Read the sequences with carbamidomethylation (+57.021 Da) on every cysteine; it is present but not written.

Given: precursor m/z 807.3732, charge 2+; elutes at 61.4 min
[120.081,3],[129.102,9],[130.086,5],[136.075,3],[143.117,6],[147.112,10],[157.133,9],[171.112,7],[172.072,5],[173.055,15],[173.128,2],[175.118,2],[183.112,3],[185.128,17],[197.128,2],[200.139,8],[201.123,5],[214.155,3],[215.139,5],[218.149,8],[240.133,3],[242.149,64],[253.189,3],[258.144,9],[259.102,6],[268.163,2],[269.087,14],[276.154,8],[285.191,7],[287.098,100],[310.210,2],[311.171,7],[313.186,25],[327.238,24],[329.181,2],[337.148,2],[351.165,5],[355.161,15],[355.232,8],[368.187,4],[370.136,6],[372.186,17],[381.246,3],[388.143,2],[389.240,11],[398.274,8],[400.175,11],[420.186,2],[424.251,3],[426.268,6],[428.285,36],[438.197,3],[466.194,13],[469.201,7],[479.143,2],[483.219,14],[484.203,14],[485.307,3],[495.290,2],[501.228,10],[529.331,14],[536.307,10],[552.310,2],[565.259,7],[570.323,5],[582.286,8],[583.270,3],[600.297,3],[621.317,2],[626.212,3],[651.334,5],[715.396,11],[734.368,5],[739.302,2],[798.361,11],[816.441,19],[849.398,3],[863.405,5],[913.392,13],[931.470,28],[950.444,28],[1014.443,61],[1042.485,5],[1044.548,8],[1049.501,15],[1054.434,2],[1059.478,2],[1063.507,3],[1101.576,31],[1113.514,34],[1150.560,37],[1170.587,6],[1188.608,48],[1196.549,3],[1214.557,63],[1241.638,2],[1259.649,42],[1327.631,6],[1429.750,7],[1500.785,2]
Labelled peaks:
y1 147.112
y2 276.154
y3 389.240
y4 536.307
y5 651.334
y6 798.361
y7 913.392
y8 1014.443
y9 1113.514
y10 1214.557
y11 1327.631
b2 173.055
b3 287.098
b4 400.175
b5 501.228
b6 600.297
y1-H2O 129.102
y1-NH3 130.086
y2-H2O 258.144
y6-CH4SO 734.368
y7-CH4SO 849.398
y8-CH4SO 950.444
y10-CH4SO 1150.560
y10-H2O 1196.549
b3-H2O 269.087
b5-H2O 483.219
b5-NH3 484.203
b6-H2O 582.286
b6-NH3 583.270
a3 259.102
a4 372.186
int NIT-H2O 311.171
int NIT 329.181
int TDM(ox)D 479.143
imm F 120.081
Best candidate: DGNITVTDM(ox)DFIEK, probability 99%
Calculated monoisotopic mass: 1612.7291 Da | Error: +1.7 ppm | Bonds covered: 12 of 13 | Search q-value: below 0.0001 | Organism: Nasonia vitripennis | Neutral mass: 1612.732 Da

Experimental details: Sample origin: Nasonia vitripennis. Proteins were proteolysed with trypsin. Instrument | Q Exactive HF.